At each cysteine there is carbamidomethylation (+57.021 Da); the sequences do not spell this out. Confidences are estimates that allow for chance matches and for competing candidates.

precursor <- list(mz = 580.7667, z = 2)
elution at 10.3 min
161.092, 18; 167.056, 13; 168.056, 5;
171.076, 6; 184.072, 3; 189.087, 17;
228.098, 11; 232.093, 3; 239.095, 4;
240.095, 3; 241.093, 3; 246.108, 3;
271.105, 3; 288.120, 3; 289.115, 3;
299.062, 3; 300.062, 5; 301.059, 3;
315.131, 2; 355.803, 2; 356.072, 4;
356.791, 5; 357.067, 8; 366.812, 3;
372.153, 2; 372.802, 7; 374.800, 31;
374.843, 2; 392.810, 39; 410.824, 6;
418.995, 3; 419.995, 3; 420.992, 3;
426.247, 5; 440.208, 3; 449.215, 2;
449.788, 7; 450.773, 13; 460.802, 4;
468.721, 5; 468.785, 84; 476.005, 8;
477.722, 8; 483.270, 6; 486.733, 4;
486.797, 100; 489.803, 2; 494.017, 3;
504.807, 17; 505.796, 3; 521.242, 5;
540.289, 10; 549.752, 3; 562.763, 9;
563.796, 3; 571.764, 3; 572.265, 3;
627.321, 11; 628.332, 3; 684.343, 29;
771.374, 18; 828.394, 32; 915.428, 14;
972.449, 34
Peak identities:
m/z 161.092: a2
m/z 171.076: b2-H2O
m/z 189.087: b2
m/z 228.098: b3-H2O
m/z 232.093: int(SGS)
m/z 246.108: b3
m/z 289.115: int(SGSG)
m/z 315.131: b4-H2O
m/z 372.153: b5-H2O
m/z 426.247: y4
m/z 449.215: y11-H2O++
m/z 477.722: y12-H2O++
m/z 483.270: y5
m/z 486.733: y12++
m/z 521.242: y13-H2O++
m/z 540.289: y6
m/z 571.764: precursor-H2O++
m/z 572.265: precursor-H2O++ isotope
m/z 627.321: y7
m/z 684.343: y8
m/z 771.374: y9
m/z 828.394: y10
m/z 915.428: y11
m/z 972.449: y12
Peptide: TSGSGSGSGGPGPR 99%
Modified residues: none
Molecular formula: C44H73N17O20
Calculated mass: 1159.5218 Da
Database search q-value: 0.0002

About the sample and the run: Organism of origin: Nicotiana benthamiana. The enzyme used for digestion was trypsin. The spectra come from Q Exactive, and fragmentation was by HCD.